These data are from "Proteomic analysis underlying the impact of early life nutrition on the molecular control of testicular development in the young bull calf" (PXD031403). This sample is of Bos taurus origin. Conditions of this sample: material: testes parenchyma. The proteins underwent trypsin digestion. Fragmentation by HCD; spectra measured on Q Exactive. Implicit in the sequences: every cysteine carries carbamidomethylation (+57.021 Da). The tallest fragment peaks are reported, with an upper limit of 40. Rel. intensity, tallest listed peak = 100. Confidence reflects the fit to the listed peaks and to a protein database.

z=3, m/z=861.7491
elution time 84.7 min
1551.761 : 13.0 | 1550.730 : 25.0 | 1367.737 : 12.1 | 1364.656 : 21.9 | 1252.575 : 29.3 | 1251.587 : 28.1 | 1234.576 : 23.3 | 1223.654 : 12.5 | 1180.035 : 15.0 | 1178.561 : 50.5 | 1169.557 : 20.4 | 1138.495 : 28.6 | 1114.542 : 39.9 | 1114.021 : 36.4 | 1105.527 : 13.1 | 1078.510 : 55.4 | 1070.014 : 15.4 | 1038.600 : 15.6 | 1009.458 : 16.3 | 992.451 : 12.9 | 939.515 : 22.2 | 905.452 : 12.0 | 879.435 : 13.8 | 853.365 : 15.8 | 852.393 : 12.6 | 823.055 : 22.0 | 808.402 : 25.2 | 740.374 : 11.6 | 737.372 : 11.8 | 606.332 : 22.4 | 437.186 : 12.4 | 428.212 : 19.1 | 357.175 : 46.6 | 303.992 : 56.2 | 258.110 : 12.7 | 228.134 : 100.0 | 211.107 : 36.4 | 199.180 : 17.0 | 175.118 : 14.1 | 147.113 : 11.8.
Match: VQEAPIEEHWIIECNEGVFQR
Est. probability: 99%
Molecular formula: C114H171N31O36S
Precursor error: +1.2 ppm
Backbone bonds with an ion: 10 of 20
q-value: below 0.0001
Organism: Bos taurus
Residues whose order the peaks leave open: V1-Q2, P5-H9, C14-E16, G17-Q20
Peak identities:
175.12,y1+
606.33,y5+
1009.46,y8+
1138.50,y9+
1251.59,y10+
1364.66,y11+
1550.73,y12+
1078.51,y17++
1114.02,y18++
1178.56,y19++
228.13,b2+
357.18,b3+
428.21,b4+
1070.01,y17-NH3++
1105.53,y18-NH3++
1169.56,y19-H2O++
211.11,b2-NH3+
258.11,QE internal